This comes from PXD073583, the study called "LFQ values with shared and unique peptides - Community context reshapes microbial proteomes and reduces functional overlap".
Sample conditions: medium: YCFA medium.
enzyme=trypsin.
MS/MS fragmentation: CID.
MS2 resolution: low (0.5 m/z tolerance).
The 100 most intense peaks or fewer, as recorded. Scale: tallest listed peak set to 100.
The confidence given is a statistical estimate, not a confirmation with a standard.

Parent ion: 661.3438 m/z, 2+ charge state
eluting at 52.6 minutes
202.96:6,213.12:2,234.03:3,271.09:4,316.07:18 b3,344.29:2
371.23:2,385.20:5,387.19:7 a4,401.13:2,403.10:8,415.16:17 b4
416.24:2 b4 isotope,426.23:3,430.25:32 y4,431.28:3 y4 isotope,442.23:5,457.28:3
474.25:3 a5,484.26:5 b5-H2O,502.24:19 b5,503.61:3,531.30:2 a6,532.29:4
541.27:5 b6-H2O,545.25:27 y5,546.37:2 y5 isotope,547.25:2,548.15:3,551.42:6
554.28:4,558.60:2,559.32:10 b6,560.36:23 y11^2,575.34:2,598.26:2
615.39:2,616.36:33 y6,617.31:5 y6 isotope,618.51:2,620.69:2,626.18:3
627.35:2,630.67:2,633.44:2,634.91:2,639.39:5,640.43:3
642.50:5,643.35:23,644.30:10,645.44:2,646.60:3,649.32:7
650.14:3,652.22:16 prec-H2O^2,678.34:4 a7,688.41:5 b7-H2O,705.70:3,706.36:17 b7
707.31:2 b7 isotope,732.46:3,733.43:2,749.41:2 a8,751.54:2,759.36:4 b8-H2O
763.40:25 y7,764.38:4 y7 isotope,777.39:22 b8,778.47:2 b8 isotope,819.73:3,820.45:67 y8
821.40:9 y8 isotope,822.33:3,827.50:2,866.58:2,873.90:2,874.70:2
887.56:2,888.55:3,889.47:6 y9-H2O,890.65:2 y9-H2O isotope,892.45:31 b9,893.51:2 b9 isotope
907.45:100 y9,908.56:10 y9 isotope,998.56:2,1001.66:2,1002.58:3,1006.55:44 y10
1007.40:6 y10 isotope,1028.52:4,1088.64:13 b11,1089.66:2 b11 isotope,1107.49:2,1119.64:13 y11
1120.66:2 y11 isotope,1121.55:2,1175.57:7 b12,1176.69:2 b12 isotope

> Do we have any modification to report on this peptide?
No, there is none to report.

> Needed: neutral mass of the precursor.
Neutral mass = 2 × (m/z − 1.00728) = 1320.673 Da.

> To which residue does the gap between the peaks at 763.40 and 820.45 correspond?
It works out to 57.05, which fits glycine (G) (residue mass 57.02).

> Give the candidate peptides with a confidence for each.
AMIVSGFADPVSK
Chance of being right: 99%

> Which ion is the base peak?
For m/z 907.45, the assignment is y9: the last 9 residues (SGFADPVSK), charge 1+.

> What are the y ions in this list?
y4, y5, y6, y7, y8, y9, y10 and y11.